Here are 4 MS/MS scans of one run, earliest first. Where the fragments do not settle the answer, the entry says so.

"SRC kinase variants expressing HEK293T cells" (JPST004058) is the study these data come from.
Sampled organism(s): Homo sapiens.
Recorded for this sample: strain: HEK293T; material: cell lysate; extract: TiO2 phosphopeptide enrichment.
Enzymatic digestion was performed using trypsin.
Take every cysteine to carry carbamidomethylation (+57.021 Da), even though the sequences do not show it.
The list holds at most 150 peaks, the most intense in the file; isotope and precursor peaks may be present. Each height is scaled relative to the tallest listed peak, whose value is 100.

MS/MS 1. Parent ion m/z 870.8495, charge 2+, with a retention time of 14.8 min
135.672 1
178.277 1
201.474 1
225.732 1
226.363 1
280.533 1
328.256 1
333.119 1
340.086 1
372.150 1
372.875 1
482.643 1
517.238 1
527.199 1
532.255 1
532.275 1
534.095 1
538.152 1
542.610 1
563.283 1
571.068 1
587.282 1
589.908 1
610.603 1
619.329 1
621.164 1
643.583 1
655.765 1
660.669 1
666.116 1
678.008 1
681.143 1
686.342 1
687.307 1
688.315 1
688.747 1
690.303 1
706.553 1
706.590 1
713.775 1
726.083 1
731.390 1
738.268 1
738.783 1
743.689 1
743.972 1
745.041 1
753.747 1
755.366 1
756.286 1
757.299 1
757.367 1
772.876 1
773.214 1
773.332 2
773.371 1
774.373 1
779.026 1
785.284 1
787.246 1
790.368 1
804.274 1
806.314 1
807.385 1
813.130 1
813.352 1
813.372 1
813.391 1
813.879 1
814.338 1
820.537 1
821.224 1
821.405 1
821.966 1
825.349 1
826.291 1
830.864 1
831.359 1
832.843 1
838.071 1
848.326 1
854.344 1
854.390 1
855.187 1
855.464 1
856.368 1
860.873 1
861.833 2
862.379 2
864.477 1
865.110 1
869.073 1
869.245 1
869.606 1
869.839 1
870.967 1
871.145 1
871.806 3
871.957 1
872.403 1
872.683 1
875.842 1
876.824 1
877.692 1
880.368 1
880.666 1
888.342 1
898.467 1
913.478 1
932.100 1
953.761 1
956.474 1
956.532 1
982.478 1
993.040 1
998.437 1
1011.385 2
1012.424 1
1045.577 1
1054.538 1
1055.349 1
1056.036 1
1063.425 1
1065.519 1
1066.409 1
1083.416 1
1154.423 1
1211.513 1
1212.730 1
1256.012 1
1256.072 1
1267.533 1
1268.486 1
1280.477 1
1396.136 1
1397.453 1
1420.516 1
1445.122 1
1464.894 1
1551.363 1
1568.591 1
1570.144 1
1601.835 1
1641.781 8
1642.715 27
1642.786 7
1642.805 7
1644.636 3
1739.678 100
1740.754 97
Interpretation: LDS(+79.97)DRVSSAS(+79.97)STAER
Confidence: 15%
Other possibilities: LDS(+79.97)DRVSS(+79.97)ASSTAER 15%; LDS(+79.97)DRVS(+79.97)SASSTAER 10%
The site of the modification is ambiguous.
Matched peaks, assuming the first: 563.283 = y5+, 755.366 = b7-H3PO4+, 790.368 = y8-H3PO4+, 861.833 = p-H2O++, 888.342 = y8+, 1420.516 = b13-NH3+

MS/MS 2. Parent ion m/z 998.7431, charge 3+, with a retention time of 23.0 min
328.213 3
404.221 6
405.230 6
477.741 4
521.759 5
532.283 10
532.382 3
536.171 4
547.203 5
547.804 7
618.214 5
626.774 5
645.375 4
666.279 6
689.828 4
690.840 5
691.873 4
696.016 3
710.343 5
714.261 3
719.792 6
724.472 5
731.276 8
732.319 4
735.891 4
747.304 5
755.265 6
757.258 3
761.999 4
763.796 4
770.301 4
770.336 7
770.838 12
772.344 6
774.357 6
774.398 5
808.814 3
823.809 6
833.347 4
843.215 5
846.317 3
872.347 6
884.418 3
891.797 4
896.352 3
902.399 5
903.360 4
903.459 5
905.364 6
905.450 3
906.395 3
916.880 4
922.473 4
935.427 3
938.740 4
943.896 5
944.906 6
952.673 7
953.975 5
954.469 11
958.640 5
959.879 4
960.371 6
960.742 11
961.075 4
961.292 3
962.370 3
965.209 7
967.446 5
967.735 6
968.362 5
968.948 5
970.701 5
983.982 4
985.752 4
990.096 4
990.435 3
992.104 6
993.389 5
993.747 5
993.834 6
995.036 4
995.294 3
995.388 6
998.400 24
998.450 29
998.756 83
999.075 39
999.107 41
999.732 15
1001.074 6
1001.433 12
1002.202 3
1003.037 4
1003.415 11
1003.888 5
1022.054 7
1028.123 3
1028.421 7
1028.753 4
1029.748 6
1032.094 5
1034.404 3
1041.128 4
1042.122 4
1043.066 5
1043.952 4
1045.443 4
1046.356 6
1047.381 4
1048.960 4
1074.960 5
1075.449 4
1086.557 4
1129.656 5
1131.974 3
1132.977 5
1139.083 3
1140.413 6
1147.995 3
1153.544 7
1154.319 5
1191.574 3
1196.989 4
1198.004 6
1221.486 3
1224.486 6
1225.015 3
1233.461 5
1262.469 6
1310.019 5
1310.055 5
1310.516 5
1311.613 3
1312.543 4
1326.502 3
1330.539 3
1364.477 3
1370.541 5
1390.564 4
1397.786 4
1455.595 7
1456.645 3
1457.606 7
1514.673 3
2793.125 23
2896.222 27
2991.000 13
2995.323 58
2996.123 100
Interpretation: SAGCGGGGGAGGGGGSSSGGGS(+79.97)PQSYEELQTQR
Confidence: 65%
Other possibilities: SAGCGGGGGAGGGGGSS(+79.97)SGGGSPQSYEELQTQR 5%; SAGCGGGGGAGGGGGSSS(+79.97)GGGSPQSYEELQTQR 5%; SAGCGGGGGAGGGGGS(+79.97)SSGGGSPQSYEELQTQR 5%
The site of the modification is ambiguous.
Matched peaks, assuming the first: 404.221 = y3+, 532.283 = y4+, 547.203 = b7+, 645.375 = y5+, 689.828 = y11++, 714.261 = b10-H2O+, 774.398 = y6+, 846.317 = b12+, 902.399 = y16++, 903.459 = y7+, 960.371 = b14+, 968.948 = y19-H3PO4++, 1074.960 = y21++, 1131.974 = y23++, 1153.544 = y9+, 1224.486 = y26++, 1310.055 = y29++

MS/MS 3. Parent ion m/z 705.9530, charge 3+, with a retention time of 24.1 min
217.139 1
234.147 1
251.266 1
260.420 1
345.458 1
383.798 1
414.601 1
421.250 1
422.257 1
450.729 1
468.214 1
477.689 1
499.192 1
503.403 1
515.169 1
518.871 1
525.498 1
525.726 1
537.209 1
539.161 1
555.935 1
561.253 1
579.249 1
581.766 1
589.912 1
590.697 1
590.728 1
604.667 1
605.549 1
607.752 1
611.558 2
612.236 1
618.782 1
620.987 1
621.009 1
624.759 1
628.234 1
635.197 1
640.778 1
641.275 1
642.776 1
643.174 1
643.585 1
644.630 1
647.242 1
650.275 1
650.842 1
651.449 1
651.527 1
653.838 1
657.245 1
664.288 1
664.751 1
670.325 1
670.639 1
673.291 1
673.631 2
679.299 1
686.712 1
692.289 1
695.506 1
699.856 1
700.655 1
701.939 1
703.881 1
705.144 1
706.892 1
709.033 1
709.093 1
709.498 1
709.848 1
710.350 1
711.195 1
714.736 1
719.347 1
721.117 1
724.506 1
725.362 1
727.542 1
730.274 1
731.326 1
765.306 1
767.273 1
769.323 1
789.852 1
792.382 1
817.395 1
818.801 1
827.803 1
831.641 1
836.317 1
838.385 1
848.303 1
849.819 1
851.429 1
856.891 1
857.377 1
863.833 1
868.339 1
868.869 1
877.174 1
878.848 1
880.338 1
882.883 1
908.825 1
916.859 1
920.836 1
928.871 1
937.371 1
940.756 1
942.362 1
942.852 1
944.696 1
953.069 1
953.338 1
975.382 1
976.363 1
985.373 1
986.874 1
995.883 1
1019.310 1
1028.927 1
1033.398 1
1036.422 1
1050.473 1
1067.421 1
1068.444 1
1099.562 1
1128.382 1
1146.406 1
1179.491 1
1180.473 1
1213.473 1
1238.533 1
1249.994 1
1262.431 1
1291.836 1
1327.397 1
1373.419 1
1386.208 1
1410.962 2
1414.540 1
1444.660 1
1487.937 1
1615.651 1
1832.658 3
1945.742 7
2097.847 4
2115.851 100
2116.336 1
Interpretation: AVIHY(+79.97)RDDETMY(+79.97)VESK
Confidence: 80%
Other possibilities: AVIHY(+79.97)RDDET(+79.97)MYVESK 5%
The site of the modification is ambiguous.
Matched peaks, assuming the first: 234.147 = y2+, 468.214 = b7++, 525.726 = b8++, 611.558 = y13+++, 664.288 = b5+, 673.291 = p-H3PO4+++, 818.801 = b12-H2O++, 827.803 = b12++, 836.317 = y6+, 848.303 = y12++, 868.339 = b13-H2O++, 937.371 = y7+, 976.363 = b15-H2O++, 985.373 = b15++, 1179.491 = b9+, 1832.658 = y13+, 1945.742 = y14+, 2115.851 = p+

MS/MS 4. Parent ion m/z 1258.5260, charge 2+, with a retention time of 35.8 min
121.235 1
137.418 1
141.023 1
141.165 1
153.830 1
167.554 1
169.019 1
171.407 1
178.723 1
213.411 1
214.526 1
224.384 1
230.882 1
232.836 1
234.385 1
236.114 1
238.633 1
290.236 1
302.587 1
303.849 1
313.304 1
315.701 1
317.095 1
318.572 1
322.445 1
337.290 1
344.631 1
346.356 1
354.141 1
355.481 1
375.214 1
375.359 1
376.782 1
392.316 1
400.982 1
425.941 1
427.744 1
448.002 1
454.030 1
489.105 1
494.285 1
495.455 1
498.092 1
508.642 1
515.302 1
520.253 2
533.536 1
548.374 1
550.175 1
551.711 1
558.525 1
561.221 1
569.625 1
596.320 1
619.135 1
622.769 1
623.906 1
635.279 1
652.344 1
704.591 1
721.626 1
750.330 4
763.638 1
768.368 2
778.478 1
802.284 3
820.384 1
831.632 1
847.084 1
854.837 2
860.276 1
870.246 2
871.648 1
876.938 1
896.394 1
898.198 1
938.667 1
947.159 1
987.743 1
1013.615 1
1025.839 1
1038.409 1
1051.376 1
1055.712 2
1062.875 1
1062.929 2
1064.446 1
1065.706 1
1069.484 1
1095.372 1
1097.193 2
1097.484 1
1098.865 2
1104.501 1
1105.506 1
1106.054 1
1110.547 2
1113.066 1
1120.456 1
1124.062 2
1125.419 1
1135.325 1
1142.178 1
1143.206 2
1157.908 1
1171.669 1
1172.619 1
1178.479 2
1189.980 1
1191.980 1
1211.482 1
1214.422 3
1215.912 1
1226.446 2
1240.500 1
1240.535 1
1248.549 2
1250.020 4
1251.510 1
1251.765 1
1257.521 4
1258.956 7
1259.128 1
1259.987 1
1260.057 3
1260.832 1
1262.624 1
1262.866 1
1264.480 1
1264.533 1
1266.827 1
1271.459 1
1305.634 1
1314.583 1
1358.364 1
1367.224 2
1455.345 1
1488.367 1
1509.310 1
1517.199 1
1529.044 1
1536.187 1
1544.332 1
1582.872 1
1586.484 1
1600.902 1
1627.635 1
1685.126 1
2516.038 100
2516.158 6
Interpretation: FMIQGGDFSNQNGTGGESIY(+79.97)GEK
Confidence: 20%
Other possibilities: FMIQGGDFSNQNGTGGES(+79.97)IYGEK 20%; FMIQGGDFSNQNGT(+79.97)GGESIYGEK 10%; FMIQGGDFS(+79.97)NQNGTGGESIYGEK 5%
The site of the modification is ambiguous.
Matched peaks, assuming the first: 520.253 = b4+, 896.394 = b8+, 1062.929 = y20++, 1069.484 = a10+, 1097.484 = b10+, 1120.456 = y10+, 1250.020 = p-NH3++, 2516.038 = p+